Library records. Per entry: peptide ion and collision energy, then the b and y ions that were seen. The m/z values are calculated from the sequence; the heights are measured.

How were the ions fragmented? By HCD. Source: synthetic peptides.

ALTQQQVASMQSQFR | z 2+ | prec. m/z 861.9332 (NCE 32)
175.119; 11 = y1,
185.128; 15 = b2,
286.176; 5 = b3,
537.278; 17 = y4,
542.293; 7 = b5,
665.337; 22 = y5,
769.420; 4 = b7,
796.377; 12 = y6,
883.409; 57 = y7,
954.446; 100 = y8,
1053.515; 55 = y9,
1181.573; 48 = y10,
1309.632; 36 = y11

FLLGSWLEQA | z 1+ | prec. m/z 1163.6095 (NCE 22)
218.114; 2 = y2,
261.160; 1 = b2,
347.156; 4 = y3,
431.265; 3 = b4,
460.240; 5 = y4,
518.297; 6 = b5,
646.320; 28 = y5,
704.377; 57 = b6,
733.352; 7 = y6,
790.373; 24 = y7,
817.461; 73 = b7,
903.457; 41 = y8,
946.503; 96 = b8,
1016.541; 2 = y9,
1074.562; 100 = b9

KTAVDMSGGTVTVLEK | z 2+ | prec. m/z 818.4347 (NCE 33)
147.113; 100 = y1,
230.150; 34 = b2,
276.155; 63 = y2,
301.187; 21 = b3,
389.239; 86 = y3,
400.255; 29 = b4,
488.308; 28 = y4,
515.282; 44 = b5,
589.356; 75 = y5,
790.376; 17 = b8,
903.515; 50 = y9,
948.445; 20 = b10,
990.547; 63 = y10,
1047.514; 27 = b11,
1121.587; 54 = y11,
1148.562; 23 = b12,
1236.614; 92 = y12,
1247.630; 50 = b13,
1335.682; 26 = y13,
1406.720; 45 = y14,
1489.757; 18 = b15,
1507.767; 36 = y15

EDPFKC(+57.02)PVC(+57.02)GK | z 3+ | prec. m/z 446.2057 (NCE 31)
147.113; 24 = y1,
204.134; 23 = y2,
245.077; 15 = b2,
280.647; 27 = y5(2+),
364.165; 91 = y3,
424.710; 27 = y7(2+),
463.233; 24 = y4,
498.244; 32 = y8(2+),
546.770; 61 = y9(2+),
560.286; 100 = y5,
604.284; 4 = y10(2+),
720.317; 51 = y6,
848.412; 30 = y7,
995.480; 7 = y8

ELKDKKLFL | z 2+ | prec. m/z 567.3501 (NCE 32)
132.102; 12 = y1,
243.134; 12 = b2,
279.170; 100 = y2,
428.269; 13 = b7(2+),
446.287; 70 = y7(2+),
486.256; 12 = b4,
501.803; 79 = b8(2+),
502.829; 48 = y8(2+),
520.349; 24 = y4,
614.351; 10 = b5,
648.444; 32 = y5,
742.446; 14 = b6,
763.471; 63 = y6,
855.530; 33 = b7,
891.566; 60 = y7,
1002.598; 10 = b8

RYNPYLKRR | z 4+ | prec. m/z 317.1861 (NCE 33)
166.114; 2 = y2(2+),
175.119; 64 = y1,
230.161; 5 = y3(2+),
286.703; 37 = y4(2+),
320.172; 53 = b2,
331.220; 3 = y2,
368.235; 100 = y5(2+),
416.761; 63 = y6(2+),
434.215; 40 = b3,
459.315; 7 = y3,
572.399; 7 = y4,
735.462; 5 = y5

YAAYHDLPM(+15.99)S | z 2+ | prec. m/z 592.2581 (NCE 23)
235.108; 21 = b2,
253.085; 11 = y2,
306.145; 5 = b3,
350.138; 90 = y3,
417.693; 3 = b7(2+),
463.222; 2 = y4,
466.219; 28 = b8(2+),
469.208; 1 = b4,
475.208; 2 = y8(2+),
510.726; 1 = y9(2+),
539.737; 81 = b9(2+),
606.267; 4 = b5,
715.308; 3 = y6,
721.294; 9 = b6,
834.378; 100 = b7,
878.371; 5 = y7,
931.431; 10 = b8,
949.408; 24 = y8,
1020.445; 6 = y9,
1078.466; 4 = b9

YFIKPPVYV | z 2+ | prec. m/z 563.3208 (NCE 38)
118.086; 14 = y1,
281.150; 30 = y2,
311.139; 48 = b2,
325.189; 3 = b5(2+),
373.715; 9 = b6(2+),
424.223; 5 = b3,
477.271; 10 = y4,
552.318; 2 = b4,
574.324; 100 = y5,
649.371; 9 = b5,
702.419; 8 = y6,
746.424; 1 = b6,
815.503; 4 = y7,
845.492; 11 = b7,
1008.555; 1 = b8

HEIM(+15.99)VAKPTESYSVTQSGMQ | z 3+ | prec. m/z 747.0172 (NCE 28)
147.076; 100 = y1,
267.109; 27 = b2,
278.117; 24 = y2,
335.138; 6 = y3,
380.193; 8 = b3,
422.170; 15 = y4,
527.228; 6 = b4,
576.790; 3 = b10(2+),
620.306; 6 = b11(2+),
626.297; 17 = b5,
651.277; 6 = y6,
697.334; 24 = b6,
701.837; 8 = b12(2+),
745.353; 17 = b13(2+),
794.887; 12 = b14(2+),
825.429; 8 = b7,
845.411; 9 = b15(2+),
909.441; 10 = b16(2+),
922.482; 3 = b8,
981.467; 14 = b18(2+),
1046.988; 3 = b19(2+),
1051.493; 8 = y19(2+)

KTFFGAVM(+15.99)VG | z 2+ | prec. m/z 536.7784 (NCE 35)
175.108; 40 = y2,
230.150; 4 = b2,
322.143; 13 = y3,
326.676; 4 = b6(2+),
376.211; 5 = b7(2+),
377.218; 3 = b3,
421.212; 2 = y4,
449.728; 5 = b8(2+),
524.287; 5 = b4,
549.270; 1 = y6,
581.308; 5 = b5,
652.345; 59 = b6,
696.339; 1 = y7,
751.414; 100 = b7,
898.449; 25 = b8

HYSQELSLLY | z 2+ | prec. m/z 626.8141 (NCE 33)
182.081; 53 = y1,
295.165; 50 = y2,
301.130; 23 = b2,
323.135; 13 = b5(2+),
379.677; 8 = b6(2+),
388.162; 4 = b3,
408.249; 2 = y3,
423.193; 33 = b7(2+),
516.220; 21 = b4,
645.263; 73 = b5,
758.347; 44 = b6,
845.379; 100 = b7,
958.463; 89 = b8,
1071.547; 13 = b9

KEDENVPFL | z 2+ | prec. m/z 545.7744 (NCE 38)
132.102; 47 = y1,
258.145; 8 = b2,
279.170; 54 = y2,
373.172; 13 = b3,
376.223; 45 = y3,
502.214; 14 = b4,
616.257; 50 = b5,
715.326; 100 = b6,
812.378; 3 = b7,
959.447; 4 = b8

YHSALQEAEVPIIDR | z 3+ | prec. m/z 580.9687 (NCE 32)
175.119; 18 = y1,
290.146; 2 = y2,
301.130; 4 = b2,
307.187; 30 = y5(2+),
350.674; 4 = b6(2+),
356.721; 2 = y6(2+),
403.230; 11 = y3,
415.196; 9 = b7(2+),
450.714; 7 = b8(2+),
459.199; 4 = b4,
515.235; 4 = b9(2+),
516.314; 8 = y4,
572.283; 13 = b5,
613.367; 100 = y5,
700.341; 8 = b6,
712.435; 9 = y6,
726.380; 2 = b13(2+),
829.384; 15 = b7,
841.478; 11 = y7,
900.421; 8 = b8,
912.515; 4 = y8,
1029.464; 22 = b9,
1041.557; 2 = y9,
1128.532; 4 = b10